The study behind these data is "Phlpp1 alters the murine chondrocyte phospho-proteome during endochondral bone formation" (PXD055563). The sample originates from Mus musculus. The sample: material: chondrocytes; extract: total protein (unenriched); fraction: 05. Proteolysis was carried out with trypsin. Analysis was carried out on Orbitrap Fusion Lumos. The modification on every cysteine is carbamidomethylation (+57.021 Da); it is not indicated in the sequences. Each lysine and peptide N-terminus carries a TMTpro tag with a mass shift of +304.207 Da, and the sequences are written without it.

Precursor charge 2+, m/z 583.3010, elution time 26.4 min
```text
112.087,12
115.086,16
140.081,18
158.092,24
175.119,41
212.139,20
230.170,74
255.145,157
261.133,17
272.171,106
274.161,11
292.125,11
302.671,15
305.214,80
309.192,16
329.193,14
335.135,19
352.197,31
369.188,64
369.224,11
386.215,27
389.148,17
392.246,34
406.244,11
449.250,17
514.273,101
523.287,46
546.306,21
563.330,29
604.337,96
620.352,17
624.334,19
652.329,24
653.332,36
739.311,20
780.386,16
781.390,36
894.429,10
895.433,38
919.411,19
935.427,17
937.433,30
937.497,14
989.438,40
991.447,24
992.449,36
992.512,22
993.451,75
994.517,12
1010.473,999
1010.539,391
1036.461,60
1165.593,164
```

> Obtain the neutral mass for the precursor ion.
1164.587 Da, which is the difference m/z − 1.00728 multiplied by 2.

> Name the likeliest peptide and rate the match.
SMEQNPR
Confidence: confident

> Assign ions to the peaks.
112.087 = imm R-NH3 | 158.092 = y1-NH3 | 175.119 = y1 | 255.145 = y2-NH3 | 272.171 = y2 | 305.214 = tag ion | 369.188 = y3-NH3 | 386.215 = y3 | 389.148 = int(MEQ) | 392.246 = b1 | 514.273 = y4 | 523.287 = b2 | 624.334 = a3 | 652.329 = b3 | 780.386 = b4 | 894.429 = b5 | 1165.593 = prec
Apparently also in the isolation window: GGQGPPPPR (2+, m/z 583.83): 369.224 = y3 | 563.330 = y5 | 604.337 = b4 | 620.352 = y6